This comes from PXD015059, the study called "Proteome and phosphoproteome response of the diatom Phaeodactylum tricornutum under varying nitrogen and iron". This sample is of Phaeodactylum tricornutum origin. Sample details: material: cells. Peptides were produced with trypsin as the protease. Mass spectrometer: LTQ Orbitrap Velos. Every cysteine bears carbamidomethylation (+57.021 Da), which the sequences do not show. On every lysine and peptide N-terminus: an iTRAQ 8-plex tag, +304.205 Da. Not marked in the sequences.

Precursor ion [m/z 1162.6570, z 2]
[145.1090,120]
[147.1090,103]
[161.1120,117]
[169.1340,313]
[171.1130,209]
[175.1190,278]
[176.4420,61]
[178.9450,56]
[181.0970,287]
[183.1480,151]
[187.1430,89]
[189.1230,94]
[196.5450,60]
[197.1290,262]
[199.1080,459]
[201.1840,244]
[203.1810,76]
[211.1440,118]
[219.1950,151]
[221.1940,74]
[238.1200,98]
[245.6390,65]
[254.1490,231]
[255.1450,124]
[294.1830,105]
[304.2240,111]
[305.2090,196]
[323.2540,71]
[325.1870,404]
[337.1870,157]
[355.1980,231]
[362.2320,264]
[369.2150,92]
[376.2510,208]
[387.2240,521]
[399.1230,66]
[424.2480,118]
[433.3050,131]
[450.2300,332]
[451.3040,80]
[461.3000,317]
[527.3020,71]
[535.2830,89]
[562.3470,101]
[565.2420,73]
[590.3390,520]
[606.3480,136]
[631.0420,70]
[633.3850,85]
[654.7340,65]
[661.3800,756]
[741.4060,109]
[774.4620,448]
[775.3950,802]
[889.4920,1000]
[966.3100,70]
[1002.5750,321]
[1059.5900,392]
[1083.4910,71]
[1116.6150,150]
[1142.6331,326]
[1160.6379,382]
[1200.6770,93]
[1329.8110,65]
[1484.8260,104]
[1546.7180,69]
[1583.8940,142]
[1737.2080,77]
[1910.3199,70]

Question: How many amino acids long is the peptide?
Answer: 21 residues in total.

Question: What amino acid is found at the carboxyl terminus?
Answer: G = glycine.

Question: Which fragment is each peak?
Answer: b6 (889.4920), b4 (661.3800), y4 (387.2240), b3 (590.3390), int(TP) (199.1080), b5 (774.4620), int(PIN) (325.1870), b8 (1059.5900), b9 (1160.6379), b9-H2O (1142.6331), b7 (1002.5750), b2 (461.3000), int(VP-CO) (169.1340), int(TP-H2O) (181.0970), b1 (362.2320), int(VP) (197.1290), int(PVG) (254.1490), int(PVGT) (355.1980), y2-H2O (171.1130), intact tag (305.2090), int(PI-CO) (183.1480), b13 (1583.8940), a2 (433.3050), int(PI) (211.1440), y8 (741.4060), b12 (1484.8260), a3 (562.3470), y2 (189.1230), y4-H2O (369.2150), a4 (633.3850)

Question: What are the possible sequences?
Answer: GVEAIDLGTPINVPVGTPTLG 0.99

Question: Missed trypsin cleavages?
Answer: No, none.

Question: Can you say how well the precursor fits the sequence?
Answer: The expected m/z is 1162.6544, making the error +2.3 ppm.

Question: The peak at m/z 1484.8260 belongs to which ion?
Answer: The ion observed at m/z 1484.8260 is b12. It represents the first 12 residues (GVEAIDLGTPIN), charge 1+.

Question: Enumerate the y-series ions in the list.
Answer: y2, y4 and y8.